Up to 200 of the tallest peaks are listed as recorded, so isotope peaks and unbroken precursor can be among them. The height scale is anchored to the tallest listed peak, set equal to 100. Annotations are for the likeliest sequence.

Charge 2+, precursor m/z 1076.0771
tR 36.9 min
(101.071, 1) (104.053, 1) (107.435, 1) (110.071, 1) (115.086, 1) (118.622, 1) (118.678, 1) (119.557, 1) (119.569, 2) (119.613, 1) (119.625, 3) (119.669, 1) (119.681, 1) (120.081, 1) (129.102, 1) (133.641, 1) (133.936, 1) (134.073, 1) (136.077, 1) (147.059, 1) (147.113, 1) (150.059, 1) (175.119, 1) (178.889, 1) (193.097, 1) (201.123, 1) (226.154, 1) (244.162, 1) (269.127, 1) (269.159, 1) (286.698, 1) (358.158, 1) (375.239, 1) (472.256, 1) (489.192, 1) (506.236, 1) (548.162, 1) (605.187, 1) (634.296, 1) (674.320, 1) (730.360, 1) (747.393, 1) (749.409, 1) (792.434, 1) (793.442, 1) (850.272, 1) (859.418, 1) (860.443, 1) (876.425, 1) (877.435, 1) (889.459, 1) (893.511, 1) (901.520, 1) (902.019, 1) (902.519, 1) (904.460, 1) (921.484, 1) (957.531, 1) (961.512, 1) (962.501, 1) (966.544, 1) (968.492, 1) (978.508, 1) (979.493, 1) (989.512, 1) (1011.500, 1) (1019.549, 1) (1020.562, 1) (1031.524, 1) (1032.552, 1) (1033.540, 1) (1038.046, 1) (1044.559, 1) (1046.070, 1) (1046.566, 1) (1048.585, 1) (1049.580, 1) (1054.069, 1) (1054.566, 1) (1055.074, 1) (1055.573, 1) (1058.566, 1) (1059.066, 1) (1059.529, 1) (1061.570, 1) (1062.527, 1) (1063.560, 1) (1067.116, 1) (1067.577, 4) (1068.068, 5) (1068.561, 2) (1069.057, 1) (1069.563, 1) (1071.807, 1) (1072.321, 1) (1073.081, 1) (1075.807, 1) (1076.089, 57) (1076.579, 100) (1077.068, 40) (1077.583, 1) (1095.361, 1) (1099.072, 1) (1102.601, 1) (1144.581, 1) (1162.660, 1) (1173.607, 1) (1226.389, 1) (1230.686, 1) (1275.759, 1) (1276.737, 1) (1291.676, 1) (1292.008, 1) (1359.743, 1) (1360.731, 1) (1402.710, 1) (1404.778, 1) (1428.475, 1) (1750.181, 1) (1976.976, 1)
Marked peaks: 175.119 y1 +R, 375.239 y3 +SI, 792.434 y7, 921.484 y8 +E, 1162.660 y10 +LK, 1275.759 y11 +I, 1404.778 y12 +E, 901.520 y15²⁺ +RQI, 506.236 b4, 634.296 b5 +Q, 747.393 b6 +I, 876.425 b7 +E, 989.512 b8 +I, 1102.601 b9 +L, 1230.686 b10 +K, 1359.743 b11 +E, 472.256 y4-NH3, 904.460 y8-NH3, 1032.552 y9-NH3, 957.531 y16-NH3²⁺, 730.360 b6-NH3, 193.097 a2, 961.512 a8, 1067.577 p-NH3²⁺, 1076.089 p²⁺, 101.071 Q immonium, 120.081 F immonium, 136.077 Y immonium, 793.442 y7+i, 877.435 b7+i, 902.019 y15²⁺+i, 902.519 y15²⁺+2i
Plausible peptides: {"GYERQIEILKEFGVNSIR": 0.90}
Formula: C96H155N27O29; Cleavages seen: 11 of 17; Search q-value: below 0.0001; From protein: Glycoside hydrolase family 2 sugar binding (Amuc_0290, B2UMS6); Position in protein: 486-503; Protein's organism: Akkermansia muciniphila; Precursor neutral mass: 2150.140 Da; Residues the ladder does not order: G1-E3, F12-N15, S16-I17

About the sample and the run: Sample species: Akkermansia muciniphila ATCC BAA-835. Recorded for this sample: strain: MucT (ATCC BAA-835); material: cells; medium: basal medium; treatment: vehicle control; time: 21 h. Protease for the digest: trypsin. Instrument: Orbitrap Exploris 480, HCD.